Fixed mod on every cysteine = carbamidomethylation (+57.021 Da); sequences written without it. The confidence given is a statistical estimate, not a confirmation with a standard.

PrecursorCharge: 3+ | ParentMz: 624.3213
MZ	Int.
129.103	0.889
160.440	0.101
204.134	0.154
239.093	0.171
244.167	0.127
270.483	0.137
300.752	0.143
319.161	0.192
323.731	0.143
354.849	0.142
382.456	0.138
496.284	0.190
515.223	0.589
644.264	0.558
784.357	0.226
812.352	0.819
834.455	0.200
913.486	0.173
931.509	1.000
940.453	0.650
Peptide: RDQDEPAKPTTLTVN[Deamidated]GK (90%)
Mods: deamidation on N15; Error: -0.6 ppm; Intensity explained: 78%; Backbone bonds with an ion: 7 of 16; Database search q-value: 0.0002; Protein's organism: Trichoplusia ni; Order not shown by the fragments: R1-D4, P6-A7, T10-V14, G16-K17
Peak identities: y2 at 204.13; y3 at 319.16; y8 at 834.46; y9 at 931.51; b4 at 515.22; b5 at 644.26; b7 at 812.35; b8 at 940.45; y1-H2O at 129.10; a7 at 784.36

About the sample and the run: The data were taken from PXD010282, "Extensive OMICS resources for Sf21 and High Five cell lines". Organisms in this study: Spodoptera frugiperda and Trichoplusia ni. Sample conditions: strain: High Five; material: cells; extract: tryptic peptides, high pH reversed-phase prefractionated; method: MaxQuant Andromeda peak list, HCD FTMS. Proteins were cut into peptides with trypsin. The software merged each recognised isotope cluster into one peak at charge 1.